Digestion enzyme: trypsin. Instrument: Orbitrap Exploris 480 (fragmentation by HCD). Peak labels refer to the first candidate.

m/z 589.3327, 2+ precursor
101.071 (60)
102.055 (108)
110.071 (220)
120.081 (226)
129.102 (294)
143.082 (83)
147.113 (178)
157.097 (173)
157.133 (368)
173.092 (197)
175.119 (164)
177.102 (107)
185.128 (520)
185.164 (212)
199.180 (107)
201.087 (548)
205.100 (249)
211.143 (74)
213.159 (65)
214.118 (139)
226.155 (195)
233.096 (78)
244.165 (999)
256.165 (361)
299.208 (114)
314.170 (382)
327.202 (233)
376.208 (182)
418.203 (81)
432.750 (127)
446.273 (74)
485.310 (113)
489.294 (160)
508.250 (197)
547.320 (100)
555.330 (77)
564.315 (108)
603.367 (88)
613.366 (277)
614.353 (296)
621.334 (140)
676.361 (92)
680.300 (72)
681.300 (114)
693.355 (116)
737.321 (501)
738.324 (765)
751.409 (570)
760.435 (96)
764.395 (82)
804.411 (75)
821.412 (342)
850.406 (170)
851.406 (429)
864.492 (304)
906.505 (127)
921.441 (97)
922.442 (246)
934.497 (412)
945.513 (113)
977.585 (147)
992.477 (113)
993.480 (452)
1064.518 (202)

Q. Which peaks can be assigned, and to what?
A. 147.113 y1 +K | 244.165 y2 +P | 485.310 y5 +AGL | 614.353 y6 +E | 751.409 y7 +H | 376.208 y7++ | 864.492 y8 +L | 432.750 y8++ | 977.585 y9 +I | 489.294 y9++ | 201.087 b2 +AE | 314.170 b3 +I | 564.315 b5 +LH | 693.355 b6 +E | 764.395 b7 +A | 821.412 b8 +G | 934.497 b9 +L | 129.102 y1-H2O | 226.155 y2-H2O | 173.092 a2 | 906.505 a9 | 102.055 imm. E | 110.071 imm. H

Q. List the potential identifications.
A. {"AEILHEAGLPK": 0.99}

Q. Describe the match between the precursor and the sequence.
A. Calculated m/z 589.3324 implies an error of +0.5 ppm.

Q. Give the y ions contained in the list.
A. y1, y2, y5, y6, y7, y8 and y9.

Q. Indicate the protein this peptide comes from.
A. Betaine aldehyde dehydrogenase (betB, Q1MJU3, Rhizobium johnstonii), residues 189 to 199 (shared; other genes: 1).

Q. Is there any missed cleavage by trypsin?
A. Missed cleavages: none.